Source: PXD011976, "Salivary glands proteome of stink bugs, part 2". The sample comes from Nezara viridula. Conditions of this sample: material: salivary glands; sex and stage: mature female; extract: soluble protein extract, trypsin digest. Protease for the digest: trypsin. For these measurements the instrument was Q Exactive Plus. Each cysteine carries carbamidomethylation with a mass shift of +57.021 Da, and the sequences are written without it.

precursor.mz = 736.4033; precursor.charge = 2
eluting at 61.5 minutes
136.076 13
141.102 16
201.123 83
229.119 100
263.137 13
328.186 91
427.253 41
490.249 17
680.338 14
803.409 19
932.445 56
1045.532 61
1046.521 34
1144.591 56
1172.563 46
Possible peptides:
* DLVVLEALEDIDK [fairly high]
PTMs: none | Theoretical neutral mass: 1470.7817 Da | Error: +7.0 ppm | Matched intensity: 79% | Bonds covered: 6 of 12 | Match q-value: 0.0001 | Source protein: Reticulocalbin-3 (NEZAVI_LOCUS4444, A0A9P0E7S7) | Protein positions: 194-206 | Measured neutral mass: 1470.792 Da | Order not fixed by the main ion series: D1-L2, A7-E9, D10-K13
Interpreted peaks: 201.12 [a2+], 229.12 [b2+], 328.19 [b3+], 427.25 [b4+], 490.25 [y4+], 803.41 [y7+], 932.45 [y8+], 1045.53 [y9+], 1144.59 [y10+]